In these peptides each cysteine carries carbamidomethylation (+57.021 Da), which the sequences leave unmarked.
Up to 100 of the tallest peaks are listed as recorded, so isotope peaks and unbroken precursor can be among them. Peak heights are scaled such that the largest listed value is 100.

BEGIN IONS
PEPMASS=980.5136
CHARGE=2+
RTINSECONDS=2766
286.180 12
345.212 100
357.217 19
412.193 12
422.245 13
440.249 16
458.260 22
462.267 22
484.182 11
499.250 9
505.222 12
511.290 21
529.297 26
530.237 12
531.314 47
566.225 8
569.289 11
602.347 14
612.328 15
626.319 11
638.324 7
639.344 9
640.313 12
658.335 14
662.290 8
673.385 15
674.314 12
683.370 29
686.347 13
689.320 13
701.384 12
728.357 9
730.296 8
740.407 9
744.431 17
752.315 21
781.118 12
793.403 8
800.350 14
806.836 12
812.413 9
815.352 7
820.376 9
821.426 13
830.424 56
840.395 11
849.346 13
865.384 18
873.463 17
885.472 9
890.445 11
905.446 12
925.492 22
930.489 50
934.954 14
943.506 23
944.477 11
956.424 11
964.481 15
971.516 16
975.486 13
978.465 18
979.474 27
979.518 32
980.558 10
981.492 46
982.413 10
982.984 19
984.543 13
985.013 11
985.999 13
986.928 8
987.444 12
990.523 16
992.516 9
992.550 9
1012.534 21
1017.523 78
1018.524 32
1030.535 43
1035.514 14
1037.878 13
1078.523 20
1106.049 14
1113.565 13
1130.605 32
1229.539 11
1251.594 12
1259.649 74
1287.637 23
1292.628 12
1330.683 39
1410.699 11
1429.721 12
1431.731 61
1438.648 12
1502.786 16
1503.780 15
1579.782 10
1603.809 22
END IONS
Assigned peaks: 345.212 = y3 | 531.314 = y5 | 602.347 = y6 | 673.385 = y7 | 744.431 = y8 | 873.463 = y9 | 930.489 = y10 | 1017.523 = y11 | 1130.605 = y12 | 1259.649 = y13 | 1330.683 = y14 | 1431.731 = y15 | 1502.786 = y16 | 1603.809 = y17 | 286.180 = b3 | 357.217 = b4 | 458.260 = b5 | 529.297 = b6 | 701.384 = b8 | 830.424 = b9 | 943.506 = b10 | 1030.535 = b11 | 1287.637 = b14 | 1429.721 = b16 | 1113.565 = y12-NH3 | 793.403 = y17-H2O++ | 885.472 = y19-H2O++ | 440.249 = b5-H2O | 511.290 = b6-H2O | 612.328 = b7-H2O | 683.370 = b8-H2O | 812.413 = b9-H2O | 925.492 = b10-H2O | 1012.534 = b11-H2O | 971.516 = precursor-H2O++ | 1018.524 = y11 13C | 1503.780 = y16 13C
Best candidate: ATLATATAEISGEAAASVPTK
ID confidence: confident
Mods: none; Chemical formula: C83H142N22O32; Calculated mass: 1959.0161 Da; Explained intensity: 56%; Cleavages seen: 15 of 20; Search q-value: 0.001; Termini: one end was not made by the enzyme; Residues whose order the peaks leave open: A1-L3, S17-V18, P19-K21

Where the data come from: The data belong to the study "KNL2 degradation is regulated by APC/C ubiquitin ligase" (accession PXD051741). Species: Arabidopsis thaliana. Sample conditions: extract: IgG bead affinity purification, in-gel tryptic digest. Digestion enzyme: trypsin. Instrument: maXis.